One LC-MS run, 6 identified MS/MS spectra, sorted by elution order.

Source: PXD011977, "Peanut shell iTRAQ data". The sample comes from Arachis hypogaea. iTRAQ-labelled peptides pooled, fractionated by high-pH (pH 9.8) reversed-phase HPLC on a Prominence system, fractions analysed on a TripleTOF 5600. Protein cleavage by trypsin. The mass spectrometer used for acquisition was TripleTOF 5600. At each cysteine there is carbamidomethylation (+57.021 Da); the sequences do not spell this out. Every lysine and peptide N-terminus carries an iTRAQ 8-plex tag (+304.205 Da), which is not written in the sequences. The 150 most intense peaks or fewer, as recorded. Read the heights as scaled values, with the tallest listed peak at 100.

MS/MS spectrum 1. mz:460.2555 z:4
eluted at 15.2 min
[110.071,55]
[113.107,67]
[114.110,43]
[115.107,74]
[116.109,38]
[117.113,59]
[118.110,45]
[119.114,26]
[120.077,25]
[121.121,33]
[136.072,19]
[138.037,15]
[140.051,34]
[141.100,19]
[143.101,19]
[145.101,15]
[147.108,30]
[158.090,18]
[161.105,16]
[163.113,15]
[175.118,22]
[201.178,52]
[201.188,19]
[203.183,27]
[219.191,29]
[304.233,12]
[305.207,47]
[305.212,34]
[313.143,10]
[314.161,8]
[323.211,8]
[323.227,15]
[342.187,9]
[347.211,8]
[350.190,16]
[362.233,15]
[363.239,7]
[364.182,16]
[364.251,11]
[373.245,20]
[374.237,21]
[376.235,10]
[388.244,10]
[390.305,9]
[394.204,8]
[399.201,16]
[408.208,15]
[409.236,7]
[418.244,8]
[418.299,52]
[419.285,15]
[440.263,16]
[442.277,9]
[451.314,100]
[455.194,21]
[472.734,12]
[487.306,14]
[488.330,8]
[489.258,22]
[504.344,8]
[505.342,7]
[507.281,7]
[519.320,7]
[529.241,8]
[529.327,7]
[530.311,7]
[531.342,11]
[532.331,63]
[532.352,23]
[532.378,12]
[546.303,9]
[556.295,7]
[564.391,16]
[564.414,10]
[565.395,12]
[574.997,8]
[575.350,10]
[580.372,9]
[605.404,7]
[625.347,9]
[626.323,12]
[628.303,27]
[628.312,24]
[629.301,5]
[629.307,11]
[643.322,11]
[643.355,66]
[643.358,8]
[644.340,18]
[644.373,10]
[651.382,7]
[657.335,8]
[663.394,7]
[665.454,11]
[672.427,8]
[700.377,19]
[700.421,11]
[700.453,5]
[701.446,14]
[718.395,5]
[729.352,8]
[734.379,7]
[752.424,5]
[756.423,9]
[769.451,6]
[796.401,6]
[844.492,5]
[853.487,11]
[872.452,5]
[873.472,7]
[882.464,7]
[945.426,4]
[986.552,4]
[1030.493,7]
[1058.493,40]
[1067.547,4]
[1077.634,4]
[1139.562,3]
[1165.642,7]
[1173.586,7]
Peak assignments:
mz,ion
175.118,y1 +R
418.244,y4 +SVG
546.303,y5 +Q
643.355,y6 +P
756.423,y7 +L
853.487,y8 +P
418.299,b1 +I
532.331,b2 +N
700.421,b4 +PA
158.090,y1-NH3
625.347,y6-H2O
626.323,y6-NH3
390.305,a1
504.344,a2
305.212,intact tag
113.107,reporter
114.110,reporter
115.107,reporter
116.109,reporter
117.113,reporter
118.110,reporter
119.114,reporter
121.121,reporter
Peptide: INPANGNPLPQSVGR [99%]
Order not shown by the fragments: P3-A4, N5-N7, S12-G14

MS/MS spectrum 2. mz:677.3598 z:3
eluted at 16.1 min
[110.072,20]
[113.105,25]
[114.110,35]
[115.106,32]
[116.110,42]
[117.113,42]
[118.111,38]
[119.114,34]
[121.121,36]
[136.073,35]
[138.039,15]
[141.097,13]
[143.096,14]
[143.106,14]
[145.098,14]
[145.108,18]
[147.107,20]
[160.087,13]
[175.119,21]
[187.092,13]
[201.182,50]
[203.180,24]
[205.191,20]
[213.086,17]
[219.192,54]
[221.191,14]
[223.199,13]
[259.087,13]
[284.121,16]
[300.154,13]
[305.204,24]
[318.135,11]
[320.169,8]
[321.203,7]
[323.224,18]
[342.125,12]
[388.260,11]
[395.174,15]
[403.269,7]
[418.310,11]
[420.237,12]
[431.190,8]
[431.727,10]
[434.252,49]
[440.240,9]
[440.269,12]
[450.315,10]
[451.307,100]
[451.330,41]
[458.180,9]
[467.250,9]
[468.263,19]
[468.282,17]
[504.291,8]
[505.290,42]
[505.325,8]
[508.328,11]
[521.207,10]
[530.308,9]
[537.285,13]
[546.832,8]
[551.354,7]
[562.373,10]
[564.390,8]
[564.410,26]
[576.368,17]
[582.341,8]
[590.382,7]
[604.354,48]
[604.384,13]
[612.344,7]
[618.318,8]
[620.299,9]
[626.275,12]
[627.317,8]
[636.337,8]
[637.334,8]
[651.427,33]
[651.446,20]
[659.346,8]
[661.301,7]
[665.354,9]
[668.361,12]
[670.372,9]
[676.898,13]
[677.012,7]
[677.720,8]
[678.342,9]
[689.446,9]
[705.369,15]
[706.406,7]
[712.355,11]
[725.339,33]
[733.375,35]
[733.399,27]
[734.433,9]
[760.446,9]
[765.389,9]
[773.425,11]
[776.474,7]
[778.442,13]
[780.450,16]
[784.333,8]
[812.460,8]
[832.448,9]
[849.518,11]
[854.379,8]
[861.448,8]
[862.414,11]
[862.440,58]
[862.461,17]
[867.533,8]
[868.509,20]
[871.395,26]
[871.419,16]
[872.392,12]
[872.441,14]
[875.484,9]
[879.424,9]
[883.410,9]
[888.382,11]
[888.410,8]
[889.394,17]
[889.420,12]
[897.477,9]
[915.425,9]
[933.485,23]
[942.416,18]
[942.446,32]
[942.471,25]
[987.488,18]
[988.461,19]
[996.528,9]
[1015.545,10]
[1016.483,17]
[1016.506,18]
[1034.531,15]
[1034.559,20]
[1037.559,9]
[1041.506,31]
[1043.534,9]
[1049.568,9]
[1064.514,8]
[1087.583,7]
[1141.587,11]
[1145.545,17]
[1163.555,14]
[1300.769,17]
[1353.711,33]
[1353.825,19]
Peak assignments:
mz,ion
451.307,y1 +K
564.410,y2 +L
651.427,y3 +S
996.528,y6 +ESE
434.252,b1 +E
505.290,b2 +A
604.354,b3 +V
733.399,b4 +E
862.440,b5 +E
933.485,b6 +A
1034.531,b7 +T
1163.555,b8 +E
1016.506,b7-H2O
1145.545,b8-H2O
576.368,a3
300.154,int AVE
113.105,reporter
114.110,reporter
115.106,reporter
116.110,reporter
117.113,reporter
118.111,reporter
119.114,reporter
121.121,reporter
Peptide: EAVEEATESESLK [99%]
Order not shown by the fragments: S9-E10

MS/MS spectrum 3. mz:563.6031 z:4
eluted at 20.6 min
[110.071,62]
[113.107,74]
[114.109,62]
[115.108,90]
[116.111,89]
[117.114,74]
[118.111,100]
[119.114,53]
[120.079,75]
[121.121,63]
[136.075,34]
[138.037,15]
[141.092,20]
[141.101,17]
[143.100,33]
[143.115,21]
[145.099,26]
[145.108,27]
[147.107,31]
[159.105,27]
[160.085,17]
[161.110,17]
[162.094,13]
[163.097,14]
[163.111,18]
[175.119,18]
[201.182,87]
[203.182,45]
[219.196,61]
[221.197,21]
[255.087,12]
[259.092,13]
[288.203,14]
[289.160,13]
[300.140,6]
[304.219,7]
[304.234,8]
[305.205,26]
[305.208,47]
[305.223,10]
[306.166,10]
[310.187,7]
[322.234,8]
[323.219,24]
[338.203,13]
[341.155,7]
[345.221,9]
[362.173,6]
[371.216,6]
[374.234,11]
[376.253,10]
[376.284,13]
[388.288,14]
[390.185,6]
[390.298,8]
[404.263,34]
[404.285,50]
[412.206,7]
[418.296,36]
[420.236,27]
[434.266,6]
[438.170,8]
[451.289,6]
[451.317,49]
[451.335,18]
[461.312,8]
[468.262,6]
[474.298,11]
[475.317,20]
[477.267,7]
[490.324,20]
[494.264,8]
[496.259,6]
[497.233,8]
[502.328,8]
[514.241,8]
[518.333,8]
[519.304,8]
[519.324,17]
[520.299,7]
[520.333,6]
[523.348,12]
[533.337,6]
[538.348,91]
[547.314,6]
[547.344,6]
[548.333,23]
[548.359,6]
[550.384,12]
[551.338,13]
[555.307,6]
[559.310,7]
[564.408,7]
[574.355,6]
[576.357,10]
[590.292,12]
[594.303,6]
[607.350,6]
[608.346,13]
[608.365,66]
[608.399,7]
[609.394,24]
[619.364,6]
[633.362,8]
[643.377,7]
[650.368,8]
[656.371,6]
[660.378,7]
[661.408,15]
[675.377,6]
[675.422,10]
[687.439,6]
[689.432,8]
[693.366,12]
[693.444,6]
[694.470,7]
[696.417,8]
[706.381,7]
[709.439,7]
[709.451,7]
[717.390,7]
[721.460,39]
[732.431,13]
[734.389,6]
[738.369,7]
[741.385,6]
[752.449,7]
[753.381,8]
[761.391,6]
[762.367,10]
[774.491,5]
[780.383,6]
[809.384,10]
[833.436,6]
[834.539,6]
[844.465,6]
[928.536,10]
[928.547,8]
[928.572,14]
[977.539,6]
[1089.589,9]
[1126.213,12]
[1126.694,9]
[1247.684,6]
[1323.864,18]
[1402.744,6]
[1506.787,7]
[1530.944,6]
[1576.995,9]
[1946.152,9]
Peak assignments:
mz,ion
451.317,y1 +K
538.348,y2 +S
675.422,y3 +H
338.203,y3²⁺
732.431,y4 +G
928.547,y6 +PV
310.187,y6³⁺
709.439,y8²⁺ +GK
1530.944,y9 +I
404.285,b1 +V
551.338,b2 +F
608.365,b3 +G
721.460,b4 +I
834.539,b5 +I
1323.864,b7 +GK
1576.995,b10 +PVG
533.337,b2-H2O
376.284,a1
523.348,a2
110.071,immonium H
113.107,reporter
114.109,reporter
115.108,reporter
116.111,reporter
117.114,reporter
118.111,reporter
119.114,reporter
121.121,reporter
Peptide: VFGIIGKPVGHSK [99%]
Order not shown by the fragments: G6-K7, P8-V9

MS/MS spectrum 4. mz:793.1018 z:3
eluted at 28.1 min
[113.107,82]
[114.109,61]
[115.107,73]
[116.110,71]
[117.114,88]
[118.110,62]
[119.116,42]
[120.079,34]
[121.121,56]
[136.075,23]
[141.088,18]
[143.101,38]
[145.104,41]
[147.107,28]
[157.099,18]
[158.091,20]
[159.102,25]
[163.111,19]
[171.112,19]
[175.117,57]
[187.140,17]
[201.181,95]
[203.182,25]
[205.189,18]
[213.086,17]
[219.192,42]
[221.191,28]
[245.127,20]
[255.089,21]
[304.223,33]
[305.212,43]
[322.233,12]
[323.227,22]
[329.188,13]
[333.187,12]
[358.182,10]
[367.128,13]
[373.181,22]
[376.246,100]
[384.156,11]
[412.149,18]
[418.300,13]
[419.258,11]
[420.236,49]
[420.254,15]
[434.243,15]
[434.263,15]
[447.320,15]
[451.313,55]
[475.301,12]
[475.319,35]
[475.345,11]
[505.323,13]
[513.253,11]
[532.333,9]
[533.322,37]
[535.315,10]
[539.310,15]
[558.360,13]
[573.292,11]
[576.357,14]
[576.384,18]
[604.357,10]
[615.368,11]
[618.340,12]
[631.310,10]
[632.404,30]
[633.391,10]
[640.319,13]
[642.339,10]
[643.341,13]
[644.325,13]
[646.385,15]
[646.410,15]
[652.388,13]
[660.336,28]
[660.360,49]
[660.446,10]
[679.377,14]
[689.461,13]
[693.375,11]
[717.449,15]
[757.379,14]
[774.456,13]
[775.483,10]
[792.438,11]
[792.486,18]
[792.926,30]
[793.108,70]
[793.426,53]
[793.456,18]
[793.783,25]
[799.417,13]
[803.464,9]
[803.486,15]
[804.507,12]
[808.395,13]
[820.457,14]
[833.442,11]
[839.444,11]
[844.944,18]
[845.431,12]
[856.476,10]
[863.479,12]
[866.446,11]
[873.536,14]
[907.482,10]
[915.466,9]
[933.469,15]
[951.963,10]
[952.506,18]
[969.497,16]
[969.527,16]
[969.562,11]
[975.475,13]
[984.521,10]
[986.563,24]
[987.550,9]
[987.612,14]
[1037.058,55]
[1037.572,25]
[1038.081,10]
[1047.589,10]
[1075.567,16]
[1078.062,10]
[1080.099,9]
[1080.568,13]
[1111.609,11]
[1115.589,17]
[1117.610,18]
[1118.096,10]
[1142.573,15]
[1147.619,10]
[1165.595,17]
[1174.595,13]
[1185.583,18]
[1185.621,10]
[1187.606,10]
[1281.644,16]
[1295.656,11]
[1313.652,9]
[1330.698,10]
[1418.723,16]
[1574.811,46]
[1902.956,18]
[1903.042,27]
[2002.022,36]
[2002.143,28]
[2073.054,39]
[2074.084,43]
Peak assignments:
mz,ion
175.117,y1 +R
660.360,y6
986.563,y9 +GLR
1115.589,y10 +E
1330.698,y12 +QS
1574.811,y14 +PF
844.944,y15²⁺ +N
1902.956,y17 +TI
2002.022,y18 +V
376.246,b1 +A
475.319,b2 +V
576.357,b3 +T
689.461,b4 +I
803.486,b5 +N
1047.589,b7 +PF
158.091,y1-NH3
245.127,y2-NH3
642.339,y6-H2O
799.417,y7-NH3
969.527,y9-NH3
1185.583,y11-NH3
1313.652,y12-NH3
558.360,b3-H2O
447.320,a2
373.181,int PFQ
305.212,intact tag
113.107,reporter
114.109,reporter
115.107,reporter
116.110,reporter
117.114,reporter
118.110,reporter
119.116,reporter
121.121,reporter
Peptide: AVTINPFQSEGLRPAMVSR [99%]
Order not shown by the fragments: P6-F7, Q8-S9, G11-R13, P14-S18

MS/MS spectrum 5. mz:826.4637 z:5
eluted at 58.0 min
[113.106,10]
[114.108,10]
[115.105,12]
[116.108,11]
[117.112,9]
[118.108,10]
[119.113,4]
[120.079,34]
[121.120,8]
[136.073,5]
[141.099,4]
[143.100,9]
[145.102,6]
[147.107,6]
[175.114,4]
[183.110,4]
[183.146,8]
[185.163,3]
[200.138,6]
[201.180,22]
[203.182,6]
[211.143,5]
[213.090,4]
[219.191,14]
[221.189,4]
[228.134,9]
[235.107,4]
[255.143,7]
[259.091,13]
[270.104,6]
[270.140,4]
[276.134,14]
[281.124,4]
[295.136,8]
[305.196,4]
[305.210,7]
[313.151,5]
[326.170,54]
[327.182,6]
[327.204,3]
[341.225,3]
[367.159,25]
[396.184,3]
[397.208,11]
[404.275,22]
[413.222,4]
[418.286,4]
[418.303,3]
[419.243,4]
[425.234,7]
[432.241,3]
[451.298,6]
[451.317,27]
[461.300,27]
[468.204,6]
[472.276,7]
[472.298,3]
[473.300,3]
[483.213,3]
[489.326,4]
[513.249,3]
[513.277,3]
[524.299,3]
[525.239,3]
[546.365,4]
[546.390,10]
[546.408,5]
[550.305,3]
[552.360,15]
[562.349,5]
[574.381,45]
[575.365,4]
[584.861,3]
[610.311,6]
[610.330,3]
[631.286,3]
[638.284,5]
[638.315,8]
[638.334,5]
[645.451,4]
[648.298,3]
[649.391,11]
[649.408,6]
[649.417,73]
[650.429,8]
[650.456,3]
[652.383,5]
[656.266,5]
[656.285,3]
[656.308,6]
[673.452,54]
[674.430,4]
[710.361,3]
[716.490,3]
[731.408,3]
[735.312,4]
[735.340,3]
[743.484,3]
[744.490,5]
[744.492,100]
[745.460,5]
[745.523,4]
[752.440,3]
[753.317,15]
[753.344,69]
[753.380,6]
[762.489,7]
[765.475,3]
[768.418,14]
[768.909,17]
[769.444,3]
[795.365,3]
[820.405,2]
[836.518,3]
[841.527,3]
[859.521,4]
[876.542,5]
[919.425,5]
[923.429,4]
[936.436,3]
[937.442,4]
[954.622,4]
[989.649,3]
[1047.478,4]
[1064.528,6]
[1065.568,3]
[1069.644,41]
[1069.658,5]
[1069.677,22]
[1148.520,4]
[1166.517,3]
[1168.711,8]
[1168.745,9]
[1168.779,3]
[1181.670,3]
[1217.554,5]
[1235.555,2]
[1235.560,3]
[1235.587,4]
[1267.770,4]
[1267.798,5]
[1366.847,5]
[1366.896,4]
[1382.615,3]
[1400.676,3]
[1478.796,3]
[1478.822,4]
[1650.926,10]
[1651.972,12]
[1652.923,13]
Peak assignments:
mz,ion
451.317,y1 +K
552.360,y2 +T
649.417,y3 +P
762.489,y4 +I
876.542,y5 +N
404.275,b1 +V
461.300,b2 +G
574.381,b3 +L
673.452,b4 +V
744.492,b5 +A
841.527,b6 +P
954.622,b7 +I
1069.658,b8 +D
1168.711,b9 +V
1267.798,b10 +V
1366.847,b11 +V
744.490,y4-H2O
745.460,y4-NH3
859.521,y5-NH3
546.390,a3
716.490,a5
295.136,int PSQ-H2O
313.151,int PSQ
326.170,int PID
397.208,int APID
425.234,int PIDV
648.298,int PSQTSF
305.210,intact tag
113.106,reporter
114.108,reporter
115.105,reporter
116.108,reporter
117.112,reporter
118.108,reporter
119.113,reporter
121.120,reporter
Peptide: VGLVAPIDVVVPPGNTGLDPSQTSFFQVLNIPTK [90%]
Order not shown by the fragments: P12-L29

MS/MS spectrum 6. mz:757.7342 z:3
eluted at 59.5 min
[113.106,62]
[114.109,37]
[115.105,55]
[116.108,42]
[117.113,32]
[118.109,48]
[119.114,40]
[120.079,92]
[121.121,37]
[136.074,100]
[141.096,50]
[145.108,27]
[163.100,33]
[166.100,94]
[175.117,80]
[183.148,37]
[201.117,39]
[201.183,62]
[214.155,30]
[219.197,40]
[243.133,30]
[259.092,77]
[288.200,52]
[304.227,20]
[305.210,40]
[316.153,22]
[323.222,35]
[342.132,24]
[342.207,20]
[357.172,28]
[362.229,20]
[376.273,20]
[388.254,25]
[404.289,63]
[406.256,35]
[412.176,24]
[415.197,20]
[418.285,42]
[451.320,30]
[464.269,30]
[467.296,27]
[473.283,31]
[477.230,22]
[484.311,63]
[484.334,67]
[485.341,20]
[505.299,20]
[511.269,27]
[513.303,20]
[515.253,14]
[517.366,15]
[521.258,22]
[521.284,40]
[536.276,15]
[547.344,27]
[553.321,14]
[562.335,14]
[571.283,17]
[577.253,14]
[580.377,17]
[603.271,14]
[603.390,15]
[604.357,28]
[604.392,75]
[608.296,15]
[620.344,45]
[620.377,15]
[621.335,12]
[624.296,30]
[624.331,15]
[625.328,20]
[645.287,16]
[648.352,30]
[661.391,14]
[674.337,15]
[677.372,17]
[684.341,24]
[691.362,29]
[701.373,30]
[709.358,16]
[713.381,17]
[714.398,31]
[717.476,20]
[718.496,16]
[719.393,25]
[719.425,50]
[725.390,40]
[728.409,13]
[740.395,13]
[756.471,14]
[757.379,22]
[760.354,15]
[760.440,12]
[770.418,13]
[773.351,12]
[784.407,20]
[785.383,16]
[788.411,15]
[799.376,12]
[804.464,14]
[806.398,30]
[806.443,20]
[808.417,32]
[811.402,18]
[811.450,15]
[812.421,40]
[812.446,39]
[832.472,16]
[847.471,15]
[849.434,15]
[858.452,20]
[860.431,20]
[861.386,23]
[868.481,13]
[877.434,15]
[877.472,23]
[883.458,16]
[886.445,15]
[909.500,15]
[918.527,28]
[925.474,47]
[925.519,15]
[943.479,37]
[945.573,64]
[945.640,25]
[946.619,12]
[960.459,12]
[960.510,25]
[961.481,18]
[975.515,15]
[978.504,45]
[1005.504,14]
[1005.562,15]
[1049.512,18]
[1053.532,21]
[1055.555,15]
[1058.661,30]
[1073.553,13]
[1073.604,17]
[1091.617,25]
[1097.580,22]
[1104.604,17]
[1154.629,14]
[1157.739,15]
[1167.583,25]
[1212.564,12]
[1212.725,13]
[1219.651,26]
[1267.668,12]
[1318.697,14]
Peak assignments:
mz,ion
175.117,y1 +R
648.352,y5
811.402,y6 +Y
1053.532,y8 +EL
1167.583,y9 +N
404.289,b1 +V
620.344,b3 +SE
719.425,b4 +V
847.471,b5 +Q
918.527,b6 +A
1005.562,b7 +S
1104.604,b8 +V
925.474,y16-H2O²⁺
136.074,immonium Y
305.210,intact tag
113.106,reporter
114.109,reporter
115.105,reporter
116.108,reporter
117.113,reporter
118.109,reporter
119.114,reporter
121.121,reporter
Peptide: VSEVQASVNELYSLWSR [99%]
Order not shown by the fragments: S2-E3, E10-L11, S13-S16